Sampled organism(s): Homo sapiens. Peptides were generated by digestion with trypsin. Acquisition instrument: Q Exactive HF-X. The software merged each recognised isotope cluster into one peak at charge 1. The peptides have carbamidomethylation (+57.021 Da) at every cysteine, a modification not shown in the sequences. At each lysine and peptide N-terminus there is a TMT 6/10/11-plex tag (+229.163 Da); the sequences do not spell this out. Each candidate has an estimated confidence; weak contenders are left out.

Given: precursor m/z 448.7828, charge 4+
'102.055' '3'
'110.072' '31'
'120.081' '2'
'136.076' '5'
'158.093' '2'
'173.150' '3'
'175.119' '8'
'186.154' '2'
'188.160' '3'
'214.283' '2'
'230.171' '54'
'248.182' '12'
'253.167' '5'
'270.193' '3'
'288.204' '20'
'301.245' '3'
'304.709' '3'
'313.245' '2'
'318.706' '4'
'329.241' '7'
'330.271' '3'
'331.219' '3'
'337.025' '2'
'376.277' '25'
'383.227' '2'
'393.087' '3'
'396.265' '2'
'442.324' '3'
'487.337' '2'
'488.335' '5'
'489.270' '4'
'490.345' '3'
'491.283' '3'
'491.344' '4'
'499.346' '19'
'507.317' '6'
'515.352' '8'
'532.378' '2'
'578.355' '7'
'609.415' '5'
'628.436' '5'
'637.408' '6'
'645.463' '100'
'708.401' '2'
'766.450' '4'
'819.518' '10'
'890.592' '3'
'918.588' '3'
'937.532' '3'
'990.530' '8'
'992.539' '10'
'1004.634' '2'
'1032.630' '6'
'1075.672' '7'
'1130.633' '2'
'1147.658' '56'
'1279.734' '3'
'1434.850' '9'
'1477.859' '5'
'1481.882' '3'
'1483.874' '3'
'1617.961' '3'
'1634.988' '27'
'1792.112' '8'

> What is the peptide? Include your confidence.
TMKVNDLRK 0.99

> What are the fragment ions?
230.171 is tag ion | 331.219 is b1 | 376.277 is y1 | 515.352 is y2-17 | 532.378 is y2 | 628.436 is y3-17 | 645.463 is y3 | 819.518 is b3 | 890.592 is a4 | 918.588 is b4 | 1004.634 is a5 | 1032.630 is b5 | 1130.633 is b6-17 | 1147.658 is b6 | 1792.112 is prec

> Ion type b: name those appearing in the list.
b1, b3, b4, b5 and b6.